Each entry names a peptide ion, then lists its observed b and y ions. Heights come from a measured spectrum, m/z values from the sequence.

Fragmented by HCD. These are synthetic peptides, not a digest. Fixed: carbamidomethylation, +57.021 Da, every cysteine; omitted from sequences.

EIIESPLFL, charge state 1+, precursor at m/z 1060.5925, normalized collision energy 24
243.134 3 b(2)
279.170 5 y(2)
356.218 3 b(3)
485.261 7 b(4)
489.307 100 y(4)
572.293 23 b(5)
576.339 31 y(5)
669.345 10 b(6)
705.382 10 y(6)
782.429 25 b(7)
818.466 7 y(7)
929.498 56 b(8)

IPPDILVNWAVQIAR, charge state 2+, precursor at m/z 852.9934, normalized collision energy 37
175.119 26 y(1)
211.144 39 b(2)
246.156 11 y(2)
359.240 8 y(3)
422.245 2 y(7)^2+
423.224 63 b(4)
487.299 18 y(4)
536.308 51 b(5)
586.367 19 y(5)
649.392 3 b(6)
657.404 41 y(6)
747.925 5 y(13)^2+
796.451 75 y(14)^2+
843.484 42 y(7)
957.526 96 y(8)
1056.595 75 y(9)
1169.679 60 y(10)
1282.763 30 y(11)
1397.790 17 y(12)
1494.843 100 y(13)
1591.896 2 y(14)

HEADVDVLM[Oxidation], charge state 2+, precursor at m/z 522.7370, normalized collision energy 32
166.053 100 y(1)
267.109 14 b(2)
279.137 35 y(2)
334.138 1 b(6)^2+
338.146 3 b(3)
453.173 9 b(4)
552.241 12 b(5)
667.268 58 b(6)
766.337 52 b(7)
879.421 15 b(8)

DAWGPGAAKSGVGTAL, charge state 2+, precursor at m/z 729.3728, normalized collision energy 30
132.102 21 y(1)
187.071 14 b(2)
203.139 52 y(2)
304.187 5 y(3)
361.208 7 y(4)
373.151 43 b(3)
430.172 100 b(4)
514.790 57 y(12)^2+
543.301 12 y(13)^2+
584.246 5 b(6)
604.330 7 y(7)
636.341 5 y(14)^2+
655.283 14 b(7)
663.826 5 b(15)^2+
732.425 26 y(8)
803.462 40 y(9)
874.499 14 y(10)
931.521 17 y(11)
941.448 5 b(10)
998.469 7 b(11)
1028.573 86 y(12)
1085.595 83 y(13)
1097.537 12 b(12)
1154.559 5 b(13)
1255.607 2 b(14)

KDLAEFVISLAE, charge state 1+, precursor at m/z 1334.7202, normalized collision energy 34
244.129 14 b(2)
357.213 14 b(3)
428.250 13 b(4)
557.293 27 b(5)
631.366 2 y(6)
704.361 50 b(6)
803.430 100 b(7)
916.514 59 b(8)
1003.546 29 b(9)
1116.630 17 b(10)
1187.667 14 b(11)